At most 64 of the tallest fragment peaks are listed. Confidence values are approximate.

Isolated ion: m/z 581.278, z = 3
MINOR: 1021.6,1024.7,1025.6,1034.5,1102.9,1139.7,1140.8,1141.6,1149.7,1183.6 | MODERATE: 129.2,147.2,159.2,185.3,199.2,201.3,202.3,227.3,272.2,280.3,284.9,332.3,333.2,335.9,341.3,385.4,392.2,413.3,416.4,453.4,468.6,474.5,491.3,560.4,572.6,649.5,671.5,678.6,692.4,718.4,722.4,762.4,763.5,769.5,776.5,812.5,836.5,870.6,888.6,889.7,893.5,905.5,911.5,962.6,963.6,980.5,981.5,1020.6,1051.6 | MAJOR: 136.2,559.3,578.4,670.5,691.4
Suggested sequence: [Delta:H(2)C(2)]-DLHDAIASGNYPEWK
Certainty: 80%
Next best: anything else (prob. 20%)
Neutral mass: 1740.812 Da
Explained peaks: 147.2 -> y1 | 333.2 -> y2 | 559.3 -> y4 | 280.3 -> y4(2+) | 722.4 -> y5 | 836.5 -> y6 | 893.5 -> y7 | 980.5 -> y8 | 1051.6 -> y9 | 392.2 -> b3 | 578.4 -> b5 | 691.4 -> b6 | 762.4 -> b7 | 1020.6 -> b10 | 1183.6 -> b11 | 129.2 -> y1-18 | 1034.5 -> y9-17 | 416.4 -> b8-18(2+) | 227.3 -> a2 | 136.2 -> Imm-Y | 159.2 -> Imm-W | 560.4 -> y4 isotope | 692.4 -> b6 isotope | 763.5 -> b7 isotope | 981.5 -> y8 isotope | 1021.6 -> b10 isotope

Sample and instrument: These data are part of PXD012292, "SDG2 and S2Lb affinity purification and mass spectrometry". Origin (species): Arabidopsis thaliana. The sample: material: seedlings; time: 10 days old. The proteins were cleaved with trypsin. Which instrument? Orbitrap Fusion. MS2 resolution: low (0.5 m/z tolerance).